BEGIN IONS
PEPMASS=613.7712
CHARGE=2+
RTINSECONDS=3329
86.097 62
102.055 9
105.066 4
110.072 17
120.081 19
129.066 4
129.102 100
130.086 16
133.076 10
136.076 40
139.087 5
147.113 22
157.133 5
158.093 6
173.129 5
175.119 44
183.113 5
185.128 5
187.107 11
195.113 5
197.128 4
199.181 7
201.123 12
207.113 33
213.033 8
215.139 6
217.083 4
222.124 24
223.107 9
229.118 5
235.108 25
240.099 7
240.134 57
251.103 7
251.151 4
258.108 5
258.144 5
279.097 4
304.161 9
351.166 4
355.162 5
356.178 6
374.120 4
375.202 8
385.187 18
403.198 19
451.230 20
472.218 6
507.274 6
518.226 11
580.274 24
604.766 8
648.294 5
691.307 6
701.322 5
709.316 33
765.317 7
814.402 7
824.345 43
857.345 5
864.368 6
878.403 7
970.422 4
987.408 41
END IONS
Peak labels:
ion	m/z
y1	175.119
y2	304.161
y3	451.230
y4	580.274
y5	709.316
y5++	355.162
y6	824.345
y7	987.408
b2	240.134
b3	403.198
b4	518.226
y1-NH3	158.093
y5-H2O	691.307
b2-H2O	222.124
b2-NH3	223.107
b3-H2O	385.187
b4-NH3++	251.103
a3	375.202
prec-H2O++	604.766
int. YD	279.097
int. DEE	374.120
immonium E	102.055
immonium F	120.081
immonium Y	136.076
Hits:
- (-17.03)-QKYDEEFER, high, 99%
PTMs: cyclisation to pyroglutamate on the N-terminus
Molecular formula: C54H75N13O20
Theoretical neutral mass: 1225.5251 Da
Mass error: +2.2 ppm
Matched intensity: 50%
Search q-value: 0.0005
Precursor neutral mass: 1225.528 Da
Residues the ladder does not order: Q1-K2

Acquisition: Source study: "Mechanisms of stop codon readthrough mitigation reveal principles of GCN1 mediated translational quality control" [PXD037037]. Species listed for the study: Caenorhabditis elegans and Homo sapiens. Digestion enzyme: trypsin. Note that the data were acquired on Q Exactive HF with HCD fragmentation.